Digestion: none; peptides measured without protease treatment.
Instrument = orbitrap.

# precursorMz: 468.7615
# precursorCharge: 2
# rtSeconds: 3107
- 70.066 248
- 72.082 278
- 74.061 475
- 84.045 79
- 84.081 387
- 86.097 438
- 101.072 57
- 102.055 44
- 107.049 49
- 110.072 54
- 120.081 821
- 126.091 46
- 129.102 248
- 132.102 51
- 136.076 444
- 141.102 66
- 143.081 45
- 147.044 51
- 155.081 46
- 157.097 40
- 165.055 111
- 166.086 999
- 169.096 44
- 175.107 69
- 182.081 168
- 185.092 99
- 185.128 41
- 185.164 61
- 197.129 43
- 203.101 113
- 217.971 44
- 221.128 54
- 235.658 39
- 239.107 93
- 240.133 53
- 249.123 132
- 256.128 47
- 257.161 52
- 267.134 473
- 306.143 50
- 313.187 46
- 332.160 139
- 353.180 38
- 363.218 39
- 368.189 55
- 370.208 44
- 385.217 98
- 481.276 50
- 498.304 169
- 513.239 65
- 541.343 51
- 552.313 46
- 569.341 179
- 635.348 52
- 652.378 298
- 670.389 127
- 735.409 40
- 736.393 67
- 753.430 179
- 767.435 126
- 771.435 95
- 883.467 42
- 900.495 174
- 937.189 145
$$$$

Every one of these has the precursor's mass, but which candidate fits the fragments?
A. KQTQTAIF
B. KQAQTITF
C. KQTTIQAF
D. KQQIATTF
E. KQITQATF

D fits best. In terms of matched b and y ions, the counts are 3 for A, 5 for B, 3 for C, 8 for D and 5 for E.

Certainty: 99%
Fragment ions: 166.086 is y1, 120.081 is imm(F), 74.061 is imm(T), 267.134 is y2, 86.097 is imm(L/I), 84.081 is imm(K-NH3), 652.378 is b6-H2O, 569.341 is b5, 753.430 is b7-H2O, 498.304 is b4, 249.123 is y2-H2O, 670.389 is b6, 203.101 is internal TT, 185.092 is internal TT-H2O, 385.217 is b3, 771.435 is b7, 84.045 is imm(Q-NH3), 175.107 is internal TT-CO, 101.072 is imm(Q), 368.189 is b3-NH3, 240.133 is b2-NH3, 257.161 is b2, 541.343 is a5, 481.276 is b4-NH3, 313.187 is internal QIA, 370.208 is internal QQI, 185.128 is internal IA